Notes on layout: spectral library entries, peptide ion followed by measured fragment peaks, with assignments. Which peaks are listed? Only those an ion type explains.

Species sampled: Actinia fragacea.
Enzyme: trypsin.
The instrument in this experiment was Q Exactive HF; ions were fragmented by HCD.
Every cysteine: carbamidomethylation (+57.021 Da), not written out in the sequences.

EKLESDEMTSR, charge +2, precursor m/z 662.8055
102.056|2 "a(1)"
175.119|6 "y(1)"
215.139|3 "int LE-CO"
240.134|82 "b(2)-H2O"
241.118|3 "b(2)-NH3"
243.134|5 "int LE"
258.145|15 "b(2)"
262.152|5 "y(2)"
346.172|2 "y(3)-NH3"
353.218|21 "b(3)-H2O"
363.198|7 "y(3)"
371.229|30 "b(3)"
482.262|6 "b(4)-H2O"
494.239|12 "y(4)"
500.273|5 "b(4)"
598.284|16 "y(10)++"
623.282|27 "y(5)"
653.800|29 "precursor-H2O++"
684.316|2 "b(6)-H2O"
738.308|17 "y(6)"
807.327|3 "y(7)-H2O"
825.340|68 "y(7)"
936.372|11 "y(8)-H2O"
954.382|82 "y(8)"
1049.454|5 "y(9)-H2O"
1067.466|100 "y(9)"
Est. probability: 99%

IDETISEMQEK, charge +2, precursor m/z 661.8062
101.071|9 "imm. Q"
102.055|14 "imm. E"
129.102|45 "y(1)-H2O"
130.086|18 "y(1)-NH3"
147.112|49 "y(1)"
187.144|9 "int TI-CO"
201.123|50 "a(2)"
213.086|12 "int ET-H2O"
215.138|14 "int TI"
217.081|10 "int SE"
229.117|67 "b(2)"
231.097|10 "int ET"
245.076|21 "int DE"
258.144|12 "y(2)-H2O"
328.112|17 "int DET-H2O"
346.123|15 "int DET"
358.159|18 "b(3)"
386.201|10 "y(3)-H2O"
387.186|12 "y(3)-NH3"
404.212|11 "y(3)"
441.195|22 "b(4)-H2O"
459.207|12 "b(4)"
535.252|26 "y(4)"
664.294|16 "y(5)"
751.325|100 "y(6)"
864.408|38 "y(7)"
965.458|29 "y(8)"
1076.490|9 "y(9)-H2O"
1094.495|25 "y(9)"
1209.521|30 "y(10)"
Est. probability: 99%